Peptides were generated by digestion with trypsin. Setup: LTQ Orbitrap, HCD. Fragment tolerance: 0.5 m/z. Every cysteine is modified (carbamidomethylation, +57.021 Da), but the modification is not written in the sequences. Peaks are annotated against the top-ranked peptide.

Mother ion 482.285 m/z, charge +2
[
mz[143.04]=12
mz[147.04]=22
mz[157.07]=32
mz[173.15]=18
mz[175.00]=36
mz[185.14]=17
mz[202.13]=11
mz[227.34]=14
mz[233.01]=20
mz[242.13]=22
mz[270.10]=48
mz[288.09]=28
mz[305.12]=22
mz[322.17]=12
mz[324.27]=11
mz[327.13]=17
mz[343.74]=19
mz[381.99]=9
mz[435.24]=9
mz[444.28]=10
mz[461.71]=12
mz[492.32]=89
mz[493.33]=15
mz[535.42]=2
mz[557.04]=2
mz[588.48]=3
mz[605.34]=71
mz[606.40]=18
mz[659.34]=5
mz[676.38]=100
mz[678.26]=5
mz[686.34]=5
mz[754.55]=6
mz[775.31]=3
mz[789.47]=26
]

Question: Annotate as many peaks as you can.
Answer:
- y2+, 322.17
- y3+, 435.24
- y4+, 492.32
- y5+, 605.34
- y6+, 676.38
- b3+, 288.09
- y2-NH3+, 305.12
- y6-NH3+, 659.34
- b3-H2O+, 270.10
- a2+, 147.04
- a5+, 444.28
- b2-H2O+ or y1-H2O+, 157.07
- b2+ or y1+, 175.00
- y7+ or b8+, 789.47
- y4+ 13C, 493.33
- y5+ 13C, 606.40

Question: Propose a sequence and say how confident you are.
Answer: SSLALGIFR
Match probability: 99%

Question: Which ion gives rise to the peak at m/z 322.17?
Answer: The ion observed at m/z 322.17 is y2+. It represents the last 2 residues (FR), charge 1+.

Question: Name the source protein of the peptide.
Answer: Multidrug resistance-associated protein 1-like isoform X1 (LOC137487238, A0AC58J307), residues 1310 to 1318; it is shared, with other genes numbering 2.

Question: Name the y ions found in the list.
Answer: y2, y3, y4, y5 and y6.

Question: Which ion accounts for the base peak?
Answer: The identity of the m/z 676.38 peak is y6+: the last 6 residues (ALGIFR), charge 1+.